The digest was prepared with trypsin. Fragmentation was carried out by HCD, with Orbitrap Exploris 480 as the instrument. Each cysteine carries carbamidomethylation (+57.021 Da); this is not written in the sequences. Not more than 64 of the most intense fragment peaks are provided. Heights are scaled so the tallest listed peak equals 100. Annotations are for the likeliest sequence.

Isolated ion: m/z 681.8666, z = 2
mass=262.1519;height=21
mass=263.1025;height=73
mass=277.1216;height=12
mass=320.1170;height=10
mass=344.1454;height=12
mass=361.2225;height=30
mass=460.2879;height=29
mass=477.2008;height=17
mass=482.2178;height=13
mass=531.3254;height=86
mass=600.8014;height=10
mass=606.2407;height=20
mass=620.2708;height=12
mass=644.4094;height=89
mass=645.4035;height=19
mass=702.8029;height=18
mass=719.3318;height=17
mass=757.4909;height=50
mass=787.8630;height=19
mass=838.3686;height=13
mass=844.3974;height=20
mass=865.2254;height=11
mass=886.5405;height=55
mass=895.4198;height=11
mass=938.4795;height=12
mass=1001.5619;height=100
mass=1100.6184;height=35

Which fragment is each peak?
y2	262.1519
y3	361.2225
y4	460.2879
y5	531.3254
y6	644.4094
y7	757.4909
y8	886.5405
y9	1001.5619
y10	1100.6184
b2	263.1025
b4	477.2008
b5	606.2407
b6	719.3318
int. VDE	344.1454

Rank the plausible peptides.
FDVDELLAVVSR, 0.99

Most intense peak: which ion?
Assignment for m/z 1001.5619: y9, i.e. the last 9 residues (DELLAVVSR), charge 1+.

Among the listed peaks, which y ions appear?
y2, y3, y4, y5, y6, y7, y8, y9 and y10.

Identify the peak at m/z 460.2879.
m/z 460.2879 is y4: the last 4 residues (VVSR), charge 1+.

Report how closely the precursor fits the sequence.
Calc. m/z 681.8668, error -0.3 ppm.